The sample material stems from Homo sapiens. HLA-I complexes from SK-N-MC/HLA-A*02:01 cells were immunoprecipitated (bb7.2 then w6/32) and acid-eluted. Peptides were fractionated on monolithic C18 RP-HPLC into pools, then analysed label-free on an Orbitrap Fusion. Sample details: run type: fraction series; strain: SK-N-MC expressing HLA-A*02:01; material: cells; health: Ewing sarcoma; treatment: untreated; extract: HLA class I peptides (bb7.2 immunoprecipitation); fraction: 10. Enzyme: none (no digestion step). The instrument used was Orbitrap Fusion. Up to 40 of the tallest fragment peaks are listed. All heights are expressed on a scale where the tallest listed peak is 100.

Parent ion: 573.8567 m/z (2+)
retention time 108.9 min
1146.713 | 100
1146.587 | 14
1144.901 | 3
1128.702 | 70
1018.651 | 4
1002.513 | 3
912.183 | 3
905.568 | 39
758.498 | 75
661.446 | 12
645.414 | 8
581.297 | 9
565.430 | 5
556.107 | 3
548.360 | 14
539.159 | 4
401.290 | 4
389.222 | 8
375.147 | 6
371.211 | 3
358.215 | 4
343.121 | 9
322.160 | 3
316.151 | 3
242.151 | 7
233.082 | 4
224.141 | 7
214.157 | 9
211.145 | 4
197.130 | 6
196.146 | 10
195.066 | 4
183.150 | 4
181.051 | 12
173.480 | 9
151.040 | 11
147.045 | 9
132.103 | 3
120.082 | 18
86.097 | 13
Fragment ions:
* 1146.713 = prec
* 758.498 = y_6
* 905.568 = y_7
* 120.082 = immonium F
* 548.360 = y_4
* 86.097 = immonium L/I
* 661.446 = y_5
* 214.157 = a_2
* 389.222 = b_3
* 224.141 = b_2-H2O
* 242.151 = b_2
* 358.215 = internal-LFP
* 211.145 = internal-PL
* 183.150 = internal-PL-CO
* 401.290 = y_3
* 1018.651 = y_8
* 371.211 = b_3-H2O
* 132.103 = y_1
Putative peptide: QLFPLFIRL [secure, 99%]
Chemical formula: C58H91N13O11; Monoisotopic mass: 1145.6961 Da; Precursor mass error: +2.4 ppm; Matched intensity: 61%; Measured neutral mass: 1145.699 Da; Order not fixed by the main ion series: I7-R8